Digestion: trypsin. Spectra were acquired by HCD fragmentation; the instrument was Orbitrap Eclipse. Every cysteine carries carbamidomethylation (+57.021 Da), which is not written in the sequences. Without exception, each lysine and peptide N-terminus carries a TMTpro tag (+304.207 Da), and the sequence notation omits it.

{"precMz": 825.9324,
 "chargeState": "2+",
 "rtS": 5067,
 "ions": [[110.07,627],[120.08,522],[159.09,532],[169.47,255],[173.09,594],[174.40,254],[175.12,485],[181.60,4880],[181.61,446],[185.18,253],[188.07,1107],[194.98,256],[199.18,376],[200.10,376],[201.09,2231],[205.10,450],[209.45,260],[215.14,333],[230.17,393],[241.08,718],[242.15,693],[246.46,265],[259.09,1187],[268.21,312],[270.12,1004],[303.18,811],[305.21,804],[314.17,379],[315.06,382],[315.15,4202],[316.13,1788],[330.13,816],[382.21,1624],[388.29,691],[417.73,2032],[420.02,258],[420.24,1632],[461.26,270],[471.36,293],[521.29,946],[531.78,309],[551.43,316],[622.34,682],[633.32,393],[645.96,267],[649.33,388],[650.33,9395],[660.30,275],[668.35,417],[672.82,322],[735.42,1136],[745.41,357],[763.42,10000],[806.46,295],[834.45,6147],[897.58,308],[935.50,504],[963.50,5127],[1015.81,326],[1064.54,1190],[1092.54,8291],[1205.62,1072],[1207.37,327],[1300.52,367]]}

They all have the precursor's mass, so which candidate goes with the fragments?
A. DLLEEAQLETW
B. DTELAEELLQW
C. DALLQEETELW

DTELAEELLQW (B). The b and y ions that match come to 2 for A, 9 for B and 2 for C.

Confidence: 99%
Labelled peaks:
y1+	205.10
b1+	420.24
b2+	521.29
b3+	650.33
b4+	763.42
b5+	834.45
b6+	963.50
b7+	1092.54
b8+	1205.62
y2-H2O+	315.15
y2-NH3+	316.13
b4-H2O+	745.41
a3+	622.34
a4+	735.42
a5+	806.46
a6+	935.50
a7+	1064.54
internal-AE-CO	173.09
internal-AE	201.09
internal-EE-H2O	241.08
internal-LQ	242.15
internal-EE	259.09
internal-ELA	314.17
internal-AEE	330.13
W immonium	159.09
intact tag	305.21